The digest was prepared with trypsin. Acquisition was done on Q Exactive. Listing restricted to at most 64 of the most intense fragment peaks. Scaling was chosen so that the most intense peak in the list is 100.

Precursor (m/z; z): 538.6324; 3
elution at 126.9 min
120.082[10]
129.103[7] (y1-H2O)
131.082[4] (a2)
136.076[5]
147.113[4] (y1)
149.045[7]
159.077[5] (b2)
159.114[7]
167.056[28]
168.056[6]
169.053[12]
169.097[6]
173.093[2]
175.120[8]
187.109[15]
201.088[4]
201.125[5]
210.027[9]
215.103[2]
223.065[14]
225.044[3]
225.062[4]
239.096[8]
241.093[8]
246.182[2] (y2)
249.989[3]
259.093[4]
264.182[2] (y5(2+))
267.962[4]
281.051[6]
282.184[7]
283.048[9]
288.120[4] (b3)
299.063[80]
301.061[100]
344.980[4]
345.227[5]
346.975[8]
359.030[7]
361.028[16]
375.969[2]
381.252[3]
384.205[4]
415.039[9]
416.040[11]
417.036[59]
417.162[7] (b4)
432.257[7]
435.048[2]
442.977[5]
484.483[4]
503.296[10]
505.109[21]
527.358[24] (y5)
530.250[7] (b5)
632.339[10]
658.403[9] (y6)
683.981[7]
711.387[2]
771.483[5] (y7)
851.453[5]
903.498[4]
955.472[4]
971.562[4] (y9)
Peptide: SAEEIIAELMPAIVK
Estimated confidence: highly likely, 90%
Elemental formula: C72H124N16O23S | Monoisotopic mass: 1612.8746 Da | Error: +0.5 ppm | Explained intensity: 12% | Cleavages seen: 10 of 14 | Residues the ladder does not order: S1-A2, A7-E8, P11-I13
Looks chimeric with: DVFVHISAIEASGLR (3+, m/z 538.63): 175.120 y1 | 215.103 b2 | 345.227 y3 | 432.257 y4 | 503.296 y5 | 632.339 y6 | 711.387 b6 | 903.498 y9